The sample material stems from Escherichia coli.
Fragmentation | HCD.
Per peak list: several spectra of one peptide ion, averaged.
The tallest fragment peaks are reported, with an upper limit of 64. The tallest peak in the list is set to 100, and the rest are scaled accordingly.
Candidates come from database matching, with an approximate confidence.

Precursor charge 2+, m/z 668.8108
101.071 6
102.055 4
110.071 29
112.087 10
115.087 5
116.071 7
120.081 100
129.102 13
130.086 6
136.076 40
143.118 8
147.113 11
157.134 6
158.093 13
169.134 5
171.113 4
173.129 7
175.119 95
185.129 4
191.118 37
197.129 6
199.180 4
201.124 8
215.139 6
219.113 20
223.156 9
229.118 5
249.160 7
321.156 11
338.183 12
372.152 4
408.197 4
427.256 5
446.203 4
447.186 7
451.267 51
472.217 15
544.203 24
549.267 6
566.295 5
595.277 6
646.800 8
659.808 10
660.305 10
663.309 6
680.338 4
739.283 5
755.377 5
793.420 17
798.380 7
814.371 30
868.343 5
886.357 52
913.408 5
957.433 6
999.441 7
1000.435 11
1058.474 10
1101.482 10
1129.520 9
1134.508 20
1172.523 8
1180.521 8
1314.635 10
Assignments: 175.119 y1 +R | 338.183 y2 +Y | 451.267 y3 +L | 566.295 y4 +D | 680.338 y5 +N | 793.420 y6 +L | 595.277 y10^2+ | 219.113 b2 +FA | 544.203 b5 +TSD[Cation:Na] | 886.357 b8 +LND | 999.441 b9 +L | 158.093 y1-NH3 | 321.156 y2-NH3 | 549.267 y4-NH3 | 663.309 y5-NH3 | 913.408 y7-NH3 | 1000.435 y8-NH3 | 1101.482 y9-NH3 | 1172.523 y10-NH3 | 868.343 b8-H2O | 191.118 a2 | 659.808 prec-H2O^2+ | 660.305 prec-NH3^2+ | 201.124 internal DL-CO | 229.118 internal DL | 112.087 imm R-NH3 | 120.081 imm F | 136.076 imm Y
Leading candidate: FATSDLNDLYR with a sodium ion in place of a proton (+21.982 Da); the site is not settled, 99%
Protein match: DNA-directed RNA polymerase subunit beta' (rpoC, P0A8T7); Position in protein: 260-270; Species: Escherichia coli